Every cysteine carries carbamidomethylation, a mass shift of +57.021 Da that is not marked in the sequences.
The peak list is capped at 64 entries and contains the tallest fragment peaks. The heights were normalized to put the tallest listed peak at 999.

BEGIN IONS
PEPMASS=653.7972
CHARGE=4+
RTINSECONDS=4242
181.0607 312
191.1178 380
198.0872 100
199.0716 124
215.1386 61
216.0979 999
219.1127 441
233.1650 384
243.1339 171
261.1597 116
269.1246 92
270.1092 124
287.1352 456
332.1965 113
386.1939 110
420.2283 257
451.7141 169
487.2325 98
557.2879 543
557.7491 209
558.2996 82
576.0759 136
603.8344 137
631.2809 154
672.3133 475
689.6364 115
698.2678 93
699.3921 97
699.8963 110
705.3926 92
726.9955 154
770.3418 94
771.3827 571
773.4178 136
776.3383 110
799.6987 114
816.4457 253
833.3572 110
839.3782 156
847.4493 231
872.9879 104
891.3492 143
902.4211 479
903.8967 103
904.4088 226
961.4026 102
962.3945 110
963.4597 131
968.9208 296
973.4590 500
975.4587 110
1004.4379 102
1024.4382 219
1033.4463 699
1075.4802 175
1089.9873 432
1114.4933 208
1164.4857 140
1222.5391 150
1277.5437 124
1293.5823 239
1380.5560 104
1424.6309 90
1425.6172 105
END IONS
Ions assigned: 420.2283 [y3 +CLK], 557.2879 [y4 +H], 672.3133 [y5 +D], 771.3827 [y6 +V], 386.1939 [y6^2+], 902.4211 [y7 +M], 451.7141 [y7^2+], 973.4590 [y8 +A], 487.2325 [y8^2+], 968.9208 [y16^2+], 1033.4463 [y17^2+ +E], 1089.9873 [y18^2+ +I], 726.9955 [y18^3+], 799.6987 [y20^3+ +AF], 216.0979 [b2 +SQ], 287.1352 [b3 +A], 1024.4382 [y17-H2O^2+], 198.0872 [b2-H2O], 199.0716 [b2-NH3], 269.1246 [b3-H2O], 270.1092 [b3-NH3], 191.1178 [AF-CO internal], 215.1386 [IE-CO internal], 219.1127 [AF internal], 233.1650 [FI-CO internal], 243.1339 [IE internal], 261.1597 [FI internal], 332.1965 [AFI internal]
ID: SQAFIEMETREDAMAMVDHCLK (0.99)
Modifications: only the fixed ones
Monoisotopic mass: 2611.1539 Da
Matched intensity: 63%
Protein match: Matrin-3 (MATR3, P43243)
Protein positions: 533-554
Order not fixed by the main ion series: S1-Q2, M7-M14, C20-K22

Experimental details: The sample comes from Homo sapiens. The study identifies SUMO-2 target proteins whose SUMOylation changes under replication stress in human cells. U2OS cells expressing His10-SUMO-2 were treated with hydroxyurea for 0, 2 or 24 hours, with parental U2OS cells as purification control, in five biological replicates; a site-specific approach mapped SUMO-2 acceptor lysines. Recorded for this sample: strain: U2OS; treatment: hydroxyurea; time: 2 h; extract: His10-SUMO-2 conjugate purification (denaturing). The protease here was trypsin. Fragmentation technique: HCD.